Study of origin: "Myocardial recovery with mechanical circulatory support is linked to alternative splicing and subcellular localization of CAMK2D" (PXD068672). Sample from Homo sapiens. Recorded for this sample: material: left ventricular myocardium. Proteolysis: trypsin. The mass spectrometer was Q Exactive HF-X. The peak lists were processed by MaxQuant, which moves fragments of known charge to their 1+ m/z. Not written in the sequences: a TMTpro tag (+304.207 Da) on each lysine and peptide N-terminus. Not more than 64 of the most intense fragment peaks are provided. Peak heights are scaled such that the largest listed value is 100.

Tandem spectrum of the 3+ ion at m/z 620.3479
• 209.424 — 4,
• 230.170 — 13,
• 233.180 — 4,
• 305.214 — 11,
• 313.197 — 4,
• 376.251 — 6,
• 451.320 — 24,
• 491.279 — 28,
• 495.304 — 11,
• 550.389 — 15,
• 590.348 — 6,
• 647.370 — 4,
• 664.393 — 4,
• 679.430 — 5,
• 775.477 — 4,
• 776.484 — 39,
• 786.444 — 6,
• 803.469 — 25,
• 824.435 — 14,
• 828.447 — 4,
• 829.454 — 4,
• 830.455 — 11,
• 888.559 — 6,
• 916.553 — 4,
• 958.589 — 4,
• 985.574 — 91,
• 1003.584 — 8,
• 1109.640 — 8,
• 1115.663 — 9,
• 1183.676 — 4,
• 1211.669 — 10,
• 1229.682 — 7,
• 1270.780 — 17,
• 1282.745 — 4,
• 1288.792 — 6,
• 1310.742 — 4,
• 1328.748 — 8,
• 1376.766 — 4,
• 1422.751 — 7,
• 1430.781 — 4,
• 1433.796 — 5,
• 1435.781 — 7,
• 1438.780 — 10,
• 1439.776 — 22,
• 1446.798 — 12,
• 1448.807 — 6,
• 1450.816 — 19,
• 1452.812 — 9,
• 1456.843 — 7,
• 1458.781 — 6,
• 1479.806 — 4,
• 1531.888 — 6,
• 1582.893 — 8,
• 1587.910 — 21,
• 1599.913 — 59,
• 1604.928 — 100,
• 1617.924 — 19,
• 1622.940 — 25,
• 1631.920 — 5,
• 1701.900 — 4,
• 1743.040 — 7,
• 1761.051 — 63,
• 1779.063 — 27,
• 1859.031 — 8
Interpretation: ADVGRLS[+79.9663]PEVK [99%]
Backbone bonds with an ion: 10 of 10 | Protein match: Tuberin (TSC2, P49815) | Species: Homo sapiens
Assigned peaks:
- cleaved tag, 305.214
- internal VGR, 313.197
- b1+, 376.251
- y1+, 451.320
- b2+, 491.279
- y2+, 550.389
- b3+, 590.348
- b4+, 647.370
- y3+, 679.430
- a5+, 775.477
- y4+, 776.484
- b5-NH3+, 786.444
- b5+, 803.469
- a6+, 888.559
- b6+, 916.553
- y6-H3PO4+, 958.589
- b7-H3PO4+, 985.574
- b9-H3PO4+, 1211.669
- y9-H3PO4+, 1270.780
- b10-H3PO4+, 1310.742
- precursor+, 1859.031